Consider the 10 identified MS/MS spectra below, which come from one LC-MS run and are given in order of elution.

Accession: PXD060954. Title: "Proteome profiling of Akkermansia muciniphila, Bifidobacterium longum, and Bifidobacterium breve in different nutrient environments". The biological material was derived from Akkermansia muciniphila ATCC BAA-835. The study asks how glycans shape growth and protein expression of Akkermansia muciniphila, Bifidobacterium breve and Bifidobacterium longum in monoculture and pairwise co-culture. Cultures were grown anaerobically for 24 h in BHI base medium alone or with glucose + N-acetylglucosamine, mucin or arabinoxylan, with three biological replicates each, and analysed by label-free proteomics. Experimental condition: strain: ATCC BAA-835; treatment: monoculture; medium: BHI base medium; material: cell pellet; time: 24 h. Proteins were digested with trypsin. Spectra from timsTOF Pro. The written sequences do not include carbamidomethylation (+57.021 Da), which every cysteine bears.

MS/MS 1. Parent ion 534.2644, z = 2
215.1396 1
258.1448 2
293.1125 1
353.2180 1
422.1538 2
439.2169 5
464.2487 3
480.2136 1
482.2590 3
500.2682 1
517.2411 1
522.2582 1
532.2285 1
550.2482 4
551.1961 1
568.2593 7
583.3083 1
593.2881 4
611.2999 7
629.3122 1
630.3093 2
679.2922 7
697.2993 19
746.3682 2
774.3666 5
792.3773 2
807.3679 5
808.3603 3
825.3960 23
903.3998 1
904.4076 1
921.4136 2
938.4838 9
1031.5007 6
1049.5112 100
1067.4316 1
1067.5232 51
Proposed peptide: ELKEEYEK
Chance of being right: 99%
Precursor mass error: -3.8 ppm | Intensity explained: 55% | Bond coverage: 7 of 7 | Source protein: 2-oxoisovalerate dehydrogenase subunit alpha (Amuc_0887, B2UQI5) | Species: Akkermansia muciniphila | Order not shown by the fragments: none
Fragment ions: 215.1396 a2+; 258.1448 y2-H2O+; 353.2180 b3-H2O+; 422.1538 internal-EEY; 439.2169 y3+; 482.2590 b4-H2O+; 500.2682 b4+; 550.2482 y4-H2O+; 551.1961 internal-EEYE; 568.2593 y4+; 611.2999 b5-H2O+; 629.3122 b5+; 679.2922 y5-H2O+; 697.2993 y5+; 774.3666 b6-H2O+; 792.3773 b6+; 808.3603 y6-NH3+; 825.3960 y6+; 903.3998 b7-H2O+; 904.4076 b7-NH3+; 921.4136 b7+; 938.4838 y7+; 1067.5232 precursor+

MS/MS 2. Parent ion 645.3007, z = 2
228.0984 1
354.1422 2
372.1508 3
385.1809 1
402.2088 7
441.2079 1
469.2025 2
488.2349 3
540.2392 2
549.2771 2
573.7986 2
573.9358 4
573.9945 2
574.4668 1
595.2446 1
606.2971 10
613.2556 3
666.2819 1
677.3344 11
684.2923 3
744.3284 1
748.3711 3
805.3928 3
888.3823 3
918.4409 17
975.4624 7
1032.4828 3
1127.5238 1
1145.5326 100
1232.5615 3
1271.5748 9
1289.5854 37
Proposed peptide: GDAAGLENCLNR
Chance of being right: 90%
Precursor mass error: +3.0 ppm | Intensity explained: 29% | Bond coverage: 3 of 11 | Source protein: Short chain dehydrogenase (AMLFYP55_02454, A0A6N2T5H6) | Species: Akkermansia muciniphila | Order not shown by the fragments: D2-A4, L6-R12
Fragment ions: 354.1422 b5-H2O+; 372.1508 b5+; 488.2349 y8++; 918.4409 y7+; 975.4624 y8+; 1232.5615 y11+; 1289.5854 precursor+

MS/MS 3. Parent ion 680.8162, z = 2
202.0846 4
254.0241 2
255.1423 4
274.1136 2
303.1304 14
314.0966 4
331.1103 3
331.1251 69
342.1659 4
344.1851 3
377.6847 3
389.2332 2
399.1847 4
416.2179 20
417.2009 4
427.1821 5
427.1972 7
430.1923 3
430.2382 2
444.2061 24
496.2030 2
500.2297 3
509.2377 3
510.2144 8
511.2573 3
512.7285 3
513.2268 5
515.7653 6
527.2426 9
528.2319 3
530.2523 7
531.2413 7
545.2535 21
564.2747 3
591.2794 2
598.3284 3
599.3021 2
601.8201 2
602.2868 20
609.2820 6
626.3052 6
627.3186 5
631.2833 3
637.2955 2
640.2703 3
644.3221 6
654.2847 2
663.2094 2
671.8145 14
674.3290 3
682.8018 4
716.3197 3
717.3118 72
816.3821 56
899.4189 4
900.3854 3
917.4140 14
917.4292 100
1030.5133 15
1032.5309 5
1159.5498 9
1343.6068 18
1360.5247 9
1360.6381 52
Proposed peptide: SNEITVDADGSPR
Chance of being right: 99%
Precursor mass error: -6.5 ppm | Intensity explained: 68% | Bond coverage: 8 of 12 | Source protein: YD repeat protein (Amuc_1143, B2UR84) | Species: Akkermansia muciniphila | Order not shown by the fragments: A8-D9, G10-R13
Fragment ions: 202.0846 b2+; 255.1423 y2-NH3+; 303.1304 a3+; 314.0966 b3-NH3+; 331.1251 b3+; 416.2179 y4+; 427.1821 b4-NH3+; 444.2061 b4+; 515.7653 y10++; 527.2426 b5-H2O+; 528.2319 b5-NH3+; 545.2535 b5+; 602.2868 y6+; 626.3052 b6-H2O+; 637.2955 y12++; 644.3221 b6+; 671.8145 precursor-H2O++; 717.3118 y7+; 816.3821 y8+; 899.4189 y9-H2O+; 917.4292 y9+; 1030.5133 y10+; 1159.5498 y11+

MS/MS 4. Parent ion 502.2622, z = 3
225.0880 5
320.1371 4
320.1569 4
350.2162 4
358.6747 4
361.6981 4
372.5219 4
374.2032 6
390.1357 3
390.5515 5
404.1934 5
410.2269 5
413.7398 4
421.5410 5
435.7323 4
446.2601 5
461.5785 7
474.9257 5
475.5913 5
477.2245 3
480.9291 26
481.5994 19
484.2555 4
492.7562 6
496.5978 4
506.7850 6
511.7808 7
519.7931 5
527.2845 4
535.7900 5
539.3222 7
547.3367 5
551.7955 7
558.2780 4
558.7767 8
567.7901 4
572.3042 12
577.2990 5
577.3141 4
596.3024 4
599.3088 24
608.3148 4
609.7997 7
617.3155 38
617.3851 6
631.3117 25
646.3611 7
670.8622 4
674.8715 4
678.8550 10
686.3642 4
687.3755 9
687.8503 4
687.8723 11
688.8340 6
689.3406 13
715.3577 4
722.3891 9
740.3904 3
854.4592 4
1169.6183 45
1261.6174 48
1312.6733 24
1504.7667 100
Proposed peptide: MTDRPLRPM[Oxidation]FPK
Chance of being right: 90%
Precursor mass error: -2.8 ppm | Intensity explained: 38% | Bond coverage: 4 of 11 | Source protein: Polyribonucleotide nucleotidyltransferase (pnp, B2UNA9) | Species: Akkermansia muciniphila | Order not shown by the fragments: T2-R7, M9-F10, P11-K12
Fragment ions: 374.2032 y3-NH3+; 435.7323 b7++; 480.9291 precursor-CH4SO+++; 484.2555 b8++; 496.5978 precursor-NH3+++; 631.3117 b10++; 678.8550 y11-NH3++; 687.3755 y11++; 687.8723 y11++ M+1; 1261.6174 b10+; 1504.7667 precursor+

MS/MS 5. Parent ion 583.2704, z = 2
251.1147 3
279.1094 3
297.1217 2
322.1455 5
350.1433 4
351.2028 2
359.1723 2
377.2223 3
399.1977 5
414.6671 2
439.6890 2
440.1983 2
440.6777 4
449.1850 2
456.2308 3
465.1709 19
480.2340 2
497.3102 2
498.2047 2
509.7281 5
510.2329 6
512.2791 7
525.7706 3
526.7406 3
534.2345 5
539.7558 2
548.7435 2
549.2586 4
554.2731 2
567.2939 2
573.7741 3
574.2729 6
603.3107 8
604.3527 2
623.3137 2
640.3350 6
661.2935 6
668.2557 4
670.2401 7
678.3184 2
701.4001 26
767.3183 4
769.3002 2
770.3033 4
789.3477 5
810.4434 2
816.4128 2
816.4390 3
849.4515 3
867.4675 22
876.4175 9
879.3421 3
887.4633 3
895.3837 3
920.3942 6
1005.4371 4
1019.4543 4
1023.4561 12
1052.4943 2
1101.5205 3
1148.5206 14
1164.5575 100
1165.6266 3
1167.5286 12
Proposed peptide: AAM[Oxidation]CLEELGR
Chance of being right: 90%
Precursor mass error: -0.4 ppm | Intensity explained: 9% | Bond coverage: 3 of 9 | Source protein: Tetratricopeptide TPR_2 repeat protein (Amuc_1240, B2URI0) | Species: Akkermansia muciniphila | Order not shown by the fragments: C4-L5, E6-R10
Fragment ions: 574.2729 precursor-H2O++; 603.3107 y5+; 876.4175 y7+; 1005.4371 y8-H2O+; 1023.4561 y8+

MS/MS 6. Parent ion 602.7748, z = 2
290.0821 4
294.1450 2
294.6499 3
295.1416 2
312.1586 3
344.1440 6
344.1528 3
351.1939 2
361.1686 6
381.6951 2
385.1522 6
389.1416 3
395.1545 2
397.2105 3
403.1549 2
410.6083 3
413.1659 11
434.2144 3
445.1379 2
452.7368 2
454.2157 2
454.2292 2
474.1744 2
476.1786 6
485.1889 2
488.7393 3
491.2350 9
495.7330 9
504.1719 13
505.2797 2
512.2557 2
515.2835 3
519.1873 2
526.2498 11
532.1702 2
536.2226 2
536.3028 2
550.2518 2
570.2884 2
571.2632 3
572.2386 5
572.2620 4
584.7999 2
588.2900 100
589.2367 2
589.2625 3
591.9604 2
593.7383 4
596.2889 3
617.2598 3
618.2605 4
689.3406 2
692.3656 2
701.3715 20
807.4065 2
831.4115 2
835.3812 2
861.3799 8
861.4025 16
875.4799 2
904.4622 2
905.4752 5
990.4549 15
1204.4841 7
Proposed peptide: DVECLPGGMAR
Chance of being right: 99%
Precursor mass error: -2.1 ppm | Intensity explained: 58% | Bond coverage: 6 of 10 | Source protein: 8-amino-7-oxononanoate synthase (Amuc_1393, B2UKU4) | Species: Akkermansia muciniphila | Order not shown by the fragments: D1-V2, G8-R11
Fragment ions: 290.0821 internal-EC; 294.6499 y6++; 344.1440 b3+; 351.1939 y7++; 434.2144 y4+; 476.1786 a4+; 491.2350 y5+; 495.7330 y9++; 504.1719 b4+; 571.2632 y6-NH3+; 588.2900 y6+; 589.2625 a5+; 617.2598 b5+; 701.3715 y7+; 861.4025 y8+; 990.4549 y9+

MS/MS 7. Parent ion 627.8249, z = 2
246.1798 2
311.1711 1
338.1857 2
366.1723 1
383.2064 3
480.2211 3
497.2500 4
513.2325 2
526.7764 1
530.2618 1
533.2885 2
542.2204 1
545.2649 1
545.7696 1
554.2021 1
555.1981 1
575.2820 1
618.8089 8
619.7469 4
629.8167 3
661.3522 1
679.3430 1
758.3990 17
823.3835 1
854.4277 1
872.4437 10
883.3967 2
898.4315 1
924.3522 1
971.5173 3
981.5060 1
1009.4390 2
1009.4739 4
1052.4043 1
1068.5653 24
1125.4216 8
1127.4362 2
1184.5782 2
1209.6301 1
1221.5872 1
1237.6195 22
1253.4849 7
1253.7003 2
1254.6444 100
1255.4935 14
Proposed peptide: WPVNPQATDVK
Chance of being right: 99%
Precursor mass error: -4.1 ppm | Intensity explained: 65% | Bond coverage: 7 of 10 | Source protein: chitinase (Amuc_2164, B2UPU3) | Species: Akkermansia muciniphila | Order not shown by the fragments: A7-D9, V10-K11
Fragment ions: 246.1798 y2+; 311.1711 internal-PVN; 383.2064 b3+; 480.2211 b4-NH3+; 497.2500 b4+; 513.2325 internal-PQATD; 533.2885 y5+; 661.3522 y6+; 758.3990 y7+; 854.4277 y8-H2O+; 872.4437 y8+; 971.5173 y9+; 1009.4739 b9+; 1068.5653 y10+; 1254.6444 precursor+

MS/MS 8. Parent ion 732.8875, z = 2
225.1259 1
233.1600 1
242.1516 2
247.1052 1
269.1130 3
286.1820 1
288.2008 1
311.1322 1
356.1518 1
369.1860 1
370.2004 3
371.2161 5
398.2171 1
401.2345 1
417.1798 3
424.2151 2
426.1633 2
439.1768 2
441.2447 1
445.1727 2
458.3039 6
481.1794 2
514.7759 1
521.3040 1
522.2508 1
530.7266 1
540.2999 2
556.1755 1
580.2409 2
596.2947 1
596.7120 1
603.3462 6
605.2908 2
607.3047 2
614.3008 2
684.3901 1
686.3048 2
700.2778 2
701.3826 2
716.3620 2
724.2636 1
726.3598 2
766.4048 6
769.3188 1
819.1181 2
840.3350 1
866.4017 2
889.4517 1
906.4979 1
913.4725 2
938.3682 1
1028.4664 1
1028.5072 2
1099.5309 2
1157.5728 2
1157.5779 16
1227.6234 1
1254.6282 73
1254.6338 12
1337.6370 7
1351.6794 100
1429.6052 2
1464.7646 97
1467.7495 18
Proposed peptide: IPPPETEQDGLLR
Chance of being right: 99%
Precursor mass error: -1.1 ppm | Intensity explained: 55% | Bond coverage: 6 of 12 | Source protein: Elongation factor 4 (lepA, B2UQX7) | Species: Akkermansia muciniphila | Order not shown by the fragments: P4-E7, Q8-D9, G10-L11, L12-R13
Fragment ions: 288.2008 y2+; 458.3039 y4+; 522.2508 y9-NH3++; 700.2778 internal-PETEQD; 701.3826 y6+; 913.4725 y8-H2O+; 1157.5779 y10+; 1254.6338 y11+; 1351.6794 y12+; 1464.7646 precursor+

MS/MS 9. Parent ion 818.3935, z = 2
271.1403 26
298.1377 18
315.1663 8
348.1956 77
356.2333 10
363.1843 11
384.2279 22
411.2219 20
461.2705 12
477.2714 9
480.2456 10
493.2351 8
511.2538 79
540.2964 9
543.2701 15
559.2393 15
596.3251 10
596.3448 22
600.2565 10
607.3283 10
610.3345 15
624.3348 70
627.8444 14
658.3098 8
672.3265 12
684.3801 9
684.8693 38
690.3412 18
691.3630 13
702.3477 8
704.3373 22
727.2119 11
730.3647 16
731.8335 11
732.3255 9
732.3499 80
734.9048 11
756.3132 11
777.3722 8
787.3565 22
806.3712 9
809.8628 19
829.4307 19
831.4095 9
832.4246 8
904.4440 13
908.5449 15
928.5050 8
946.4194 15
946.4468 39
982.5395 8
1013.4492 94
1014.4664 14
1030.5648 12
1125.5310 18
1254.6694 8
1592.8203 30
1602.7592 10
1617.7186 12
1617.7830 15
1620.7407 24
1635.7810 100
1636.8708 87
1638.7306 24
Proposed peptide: DLSLNFDVPASNTDK
Chance of being right: 90%
Precursor mass error: -3.9 ppm | Intensity explained: 28% | Bond coverage: 6 of 14 | Source protein: Outer membrane autotransporter barrel domain protein (Amuc_1723, B2UMI5) | Species: Akkermansia muciniphila | Order not shown by the fragments: D1-L2, S3-N5, P9-N12, T13-K15
Fragment ions: 298.1377 b3-H2O+; 363.1843 y3+; 411.2219 b4-H2O+; 543.2701 b5+; 672.3265 b6-H2O+; 690.3412 b6+; 704.3373 y13++; 732.3499 y7+; 787.3565 b7-H2O+; 809.8628 precursor-NH3++; 831.4095 y8+; 904.4440 b8+; 946.4468 y9+; 1635.7810 precursor+

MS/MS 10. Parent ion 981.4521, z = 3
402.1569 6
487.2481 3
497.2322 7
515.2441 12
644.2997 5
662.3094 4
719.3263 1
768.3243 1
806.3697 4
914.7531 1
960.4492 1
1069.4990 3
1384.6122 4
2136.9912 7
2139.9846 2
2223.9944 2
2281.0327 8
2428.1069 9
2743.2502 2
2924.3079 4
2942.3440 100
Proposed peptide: AENSIFGSPEADNLLPKDEFPDYAM[Oxidation]R
Chance of being right: 90%
Precursor mass error: -3.2 ppm | Intensity explained: 93% | Bond coverage: 9 of 25 | Source protein: Glutamate decarboxylase (Amuc_0372, B2UN99) | Species: Akkermansia muciniphila | Order not shown by the fragments: A1-E2, N3-S4, P9-L15, K17-F20, P21-R26
Fragment ions: 402.1569 b4+; 487.2481 a5+; 497.2322 b5-H2O+; 515.2441 b5+; 644.2997 y10++; 662.3094 b6+; 719.3263 b7+; 768.3243 y6+; 806.3697 b8+; 914.7531 y24+++; 1384.6122 y11+; 2136.9912 y18+; 2223.9944 y19+; 2281.0327 y20+; 2428.1069 y21+; 2942.3440 precursor+